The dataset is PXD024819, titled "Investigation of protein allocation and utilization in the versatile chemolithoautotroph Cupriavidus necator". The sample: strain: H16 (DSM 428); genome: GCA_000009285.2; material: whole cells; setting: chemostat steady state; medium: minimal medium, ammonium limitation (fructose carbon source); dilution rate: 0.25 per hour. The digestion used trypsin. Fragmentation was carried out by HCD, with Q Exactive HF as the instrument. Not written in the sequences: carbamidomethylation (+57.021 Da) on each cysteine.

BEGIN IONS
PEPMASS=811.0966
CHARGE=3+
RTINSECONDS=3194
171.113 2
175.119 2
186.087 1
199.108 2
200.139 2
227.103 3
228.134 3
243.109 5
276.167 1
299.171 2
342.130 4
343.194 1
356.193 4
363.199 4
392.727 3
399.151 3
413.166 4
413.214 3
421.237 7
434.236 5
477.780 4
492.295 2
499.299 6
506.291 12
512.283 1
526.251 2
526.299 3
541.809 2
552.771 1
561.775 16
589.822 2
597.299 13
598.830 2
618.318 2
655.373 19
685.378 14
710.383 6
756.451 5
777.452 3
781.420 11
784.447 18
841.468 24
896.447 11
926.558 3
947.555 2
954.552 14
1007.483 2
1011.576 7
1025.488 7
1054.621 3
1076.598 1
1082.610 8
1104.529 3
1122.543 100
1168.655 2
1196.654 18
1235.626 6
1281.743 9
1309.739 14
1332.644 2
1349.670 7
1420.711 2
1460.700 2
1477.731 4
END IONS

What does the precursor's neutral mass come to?
2430.268 Da, where the mass equals 3 times (m/z − 1.00728).

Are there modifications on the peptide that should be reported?
Nope.

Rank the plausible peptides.
RAVTAWVGLGANLPEDAIYASTR (0.99)

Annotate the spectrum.
- 1122.54: y10
- 841.47: b8
- 655.37: b13 2+
- 784.45: b7
- 1196.65: b12
- 561.78: y10 2+
- 1309.74: b13
- 685.38: b6
- 954.55: b9
- 597.30: y5
- 506.29: b10 2+
- 781.42: y7
- 896.45: y8
- 1281.74: a13
- 1082.61: b11
- 1349.67: y12
- 1011.58: b10
- 1025.49: y9
- 421.24: b8 2+
- 710.38: y6
- 1235.63: y11
- 499.30: b5
- 434.24: y4
- 243.11: internal GAN
- 756.45: a7
- 413.17: internal PEDA
- 342.13: internal PED
- 363.20: y3
- 1477.73: y14
- 477.78: b9 2+
- 356.19: internal LGAN
- 228.13: internal NL
- 227.10: internal PE
- 926.56: a9
- 1054.62: a11
- 392.73: b7 2+
- 1104.53: y10-H2O
- 541.81: b11 2+
- 199.11: internal PE-CO
- 200.14: internal NL-CO
- 175.12: y1
- 171.11: internal AV
- 526.25: internal PEDAI
- 299.17: internal ANL
- 598.83: b12 2+
- 1460.70: y14-NH3
- 589.82: b12-H2O 2+
- 618.32: y11 2+
- 1332.64: y12-NH3
- 1168.66: a12
- 1420.71: y13
- 1007.48: y9-H2O
- 276.17: y2
- 186.09: internal AN
- 552.77: y10-H2O 2+
- 343.19: b6 2+

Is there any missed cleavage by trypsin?
1 missed, following R1.

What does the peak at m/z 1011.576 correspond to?
The ion b10 gives the peak at m/z 1011.576; it corresponds to the first 10 residues (RAVTAWVGLG), charge 1+.

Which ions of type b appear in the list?
b5, b6, b7, b8, b9, b10, b11, b12 and b13.